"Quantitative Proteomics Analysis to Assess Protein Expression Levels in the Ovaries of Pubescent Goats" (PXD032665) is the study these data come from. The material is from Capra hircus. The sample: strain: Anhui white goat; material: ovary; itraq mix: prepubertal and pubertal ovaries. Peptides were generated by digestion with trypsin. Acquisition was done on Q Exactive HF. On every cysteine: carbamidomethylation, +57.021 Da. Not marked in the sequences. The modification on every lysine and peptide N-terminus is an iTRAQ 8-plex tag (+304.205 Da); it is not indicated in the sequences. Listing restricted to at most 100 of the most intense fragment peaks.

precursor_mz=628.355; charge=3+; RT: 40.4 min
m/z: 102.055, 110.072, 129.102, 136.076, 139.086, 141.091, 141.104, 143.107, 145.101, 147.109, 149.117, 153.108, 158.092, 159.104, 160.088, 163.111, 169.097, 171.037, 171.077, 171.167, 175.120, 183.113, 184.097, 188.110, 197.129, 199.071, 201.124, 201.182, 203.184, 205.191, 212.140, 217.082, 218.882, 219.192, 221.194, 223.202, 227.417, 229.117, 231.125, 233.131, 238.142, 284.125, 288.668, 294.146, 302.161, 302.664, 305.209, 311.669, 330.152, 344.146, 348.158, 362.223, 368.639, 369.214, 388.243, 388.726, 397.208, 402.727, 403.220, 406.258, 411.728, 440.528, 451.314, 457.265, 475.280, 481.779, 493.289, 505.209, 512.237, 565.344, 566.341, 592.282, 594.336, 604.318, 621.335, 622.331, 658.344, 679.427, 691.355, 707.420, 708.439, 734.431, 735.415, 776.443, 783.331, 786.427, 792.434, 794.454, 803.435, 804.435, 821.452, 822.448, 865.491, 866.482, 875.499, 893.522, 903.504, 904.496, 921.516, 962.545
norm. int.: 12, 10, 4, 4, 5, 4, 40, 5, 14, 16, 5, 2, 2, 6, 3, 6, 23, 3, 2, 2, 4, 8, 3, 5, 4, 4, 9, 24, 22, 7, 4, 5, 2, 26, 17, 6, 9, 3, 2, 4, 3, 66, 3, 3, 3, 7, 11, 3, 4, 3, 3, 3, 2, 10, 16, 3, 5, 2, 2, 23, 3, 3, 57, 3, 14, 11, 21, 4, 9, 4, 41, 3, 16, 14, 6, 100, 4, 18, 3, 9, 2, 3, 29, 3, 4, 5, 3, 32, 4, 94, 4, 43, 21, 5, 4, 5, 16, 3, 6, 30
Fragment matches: y1 at 451.314, y2 at 566.341, y3 at 679.427, y4 at 794.454, y5 at 865.491, y6 at 962.545, y6²⁺ at 481.779, b1 at 406.258, b2 at 493.289, b3 at 622.331, b4 at 735.415, b5 at 822.448, b6 at 921.516, y4-H2O at 776.443, y4-H2O²⁺ at 388.726, b2-H2O at 475.280, b3-H2O at 604.318, b5-H2O at 804.435, b6-H2O at 903.504, a3 at 594.336, a4 at 707.420, a6 at 893.522, internal PA at 169.097, internal IS-H2O at 183.113, internal VP at 197.129, internal SE-H2O at 199.071, internal IS at 201.124, internal SE at 217.082, internal DL at 229.117, internal PAD at 284.125, internal DLD at 344.146, internal PADL at 397.208, internal PADLD at 512.237, immonium E at 102.055, tag ion at 305.209
Hits:
#1 TSEISVPADLDK: firm
Formula: C68[13C]14H139N19[15N]2O28 | Explained intensity: 66% | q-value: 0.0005